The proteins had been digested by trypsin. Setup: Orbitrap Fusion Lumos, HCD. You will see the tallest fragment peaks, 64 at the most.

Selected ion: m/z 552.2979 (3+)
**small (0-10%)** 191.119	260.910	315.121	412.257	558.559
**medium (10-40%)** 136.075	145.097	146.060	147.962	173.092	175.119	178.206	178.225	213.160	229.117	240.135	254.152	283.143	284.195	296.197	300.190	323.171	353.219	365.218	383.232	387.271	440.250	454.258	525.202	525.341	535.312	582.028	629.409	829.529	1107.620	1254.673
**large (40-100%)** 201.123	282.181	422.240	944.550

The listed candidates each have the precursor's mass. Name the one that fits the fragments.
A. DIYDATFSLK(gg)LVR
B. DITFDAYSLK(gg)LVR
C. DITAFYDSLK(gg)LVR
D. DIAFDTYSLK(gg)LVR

The answer is C. b and y ions that find a matching peak: 5 for A, 5 for B, 8 for C and 5 for D.

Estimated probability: 0.99
Labelled peaks:
m/z 136.075: imm. Y
m/z 175.119: y(1)
m/z 201.123: a(2)
m/z 229.117: b(2)
m/z 387.271: y(3)
m/z 629.409: y(4)
m/z 829.529: y(6)
m/z 944.550: y(7)
m/z 1107.620: y(8)
m/z 1254.673: y(9)